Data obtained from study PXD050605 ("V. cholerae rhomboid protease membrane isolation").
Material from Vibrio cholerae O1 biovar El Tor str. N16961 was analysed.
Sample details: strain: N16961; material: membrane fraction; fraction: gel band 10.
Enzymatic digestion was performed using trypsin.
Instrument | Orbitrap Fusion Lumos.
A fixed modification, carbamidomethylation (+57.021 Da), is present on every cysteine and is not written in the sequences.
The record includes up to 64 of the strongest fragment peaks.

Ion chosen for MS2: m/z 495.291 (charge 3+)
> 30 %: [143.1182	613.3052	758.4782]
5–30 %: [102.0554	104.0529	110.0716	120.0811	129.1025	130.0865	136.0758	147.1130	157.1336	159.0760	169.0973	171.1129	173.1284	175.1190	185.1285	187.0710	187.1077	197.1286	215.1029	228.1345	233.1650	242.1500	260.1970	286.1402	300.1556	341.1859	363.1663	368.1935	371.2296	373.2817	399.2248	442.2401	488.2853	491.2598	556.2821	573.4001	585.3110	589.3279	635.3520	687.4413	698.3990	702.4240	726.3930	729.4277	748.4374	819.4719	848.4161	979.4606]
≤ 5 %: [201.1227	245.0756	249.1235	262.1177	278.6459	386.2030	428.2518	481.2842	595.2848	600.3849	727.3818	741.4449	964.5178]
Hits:
1. RGIDNGIANSILIK, 99%
Formula: C64H114N20O20
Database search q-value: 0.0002
Measured neutral mass: 1482.851 Da
Ion assignments:
129.1025  y_1-H2O
130.0865  y_1-NH3
147.1130  y_1
242.1500  GIA internal
260.1970  y_2
278.6459  b_5^2
286.1402  GID internal
371.2296  y_7-NH3^2
373.2817  y_3
386.2030  IANS internal
428.2518  NSIL internal
442.2401  b_4
556.2821  b_5
573.4001  y_5
585.3110  a_6
613.3052  b_6
687.4413  y_6
698.3990  a_7
726.3930  b_7
741.4449  y_7-NH3
758.4782  y_7